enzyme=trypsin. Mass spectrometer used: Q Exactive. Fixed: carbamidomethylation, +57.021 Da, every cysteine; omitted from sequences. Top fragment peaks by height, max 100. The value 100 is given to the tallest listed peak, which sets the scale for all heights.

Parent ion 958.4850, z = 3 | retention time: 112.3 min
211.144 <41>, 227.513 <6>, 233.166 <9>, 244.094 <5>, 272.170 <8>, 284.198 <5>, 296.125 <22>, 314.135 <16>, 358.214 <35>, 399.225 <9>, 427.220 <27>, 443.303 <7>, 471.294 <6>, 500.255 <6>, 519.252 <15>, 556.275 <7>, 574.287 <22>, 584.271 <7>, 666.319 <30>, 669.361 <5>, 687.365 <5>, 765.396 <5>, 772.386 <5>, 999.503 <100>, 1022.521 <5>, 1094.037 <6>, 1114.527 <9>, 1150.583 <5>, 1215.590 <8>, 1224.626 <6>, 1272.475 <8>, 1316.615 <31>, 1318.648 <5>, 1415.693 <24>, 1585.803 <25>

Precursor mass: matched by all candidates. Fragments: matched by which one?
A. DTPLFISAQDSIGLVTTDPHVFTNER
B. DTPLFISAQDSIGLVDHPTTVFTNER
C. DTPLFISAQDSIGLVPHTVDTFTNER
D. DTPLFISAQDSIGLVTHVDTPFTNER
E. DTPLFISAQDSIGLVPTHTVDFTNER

It is A, DTPLFISAQDSIGLVTTDPHVFTNER.

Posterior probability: 99%
Peak annotations:
519.252 → y4+
666.319 → y5+ +F
765.396 → y6+ +V
999.503 → y8+ +PH
500.255 → y8++
1114.527 → y9+ +D
1215.590 → y10+ +T
1316.615 → y11+ +T
1415.693 → y12+ +V
1585.803 → y14+ +GL
1094.037 → y20++
1150.583 → y21++ +I
314.135 → b3+ +DTP
427.220 → b4+ +L
574.287 → b5+ +F
687.365 → b6+ +I
296.125 → b3-H2O+
556.275 → b5-H2O+
669.361 → b6-H2O+
399.225 → a4+
211.144 → internal-PL
244.094 → internal-QD
284.198 → internal-IGL
358.214 → internal-PLF
471.294 → internal-PLFI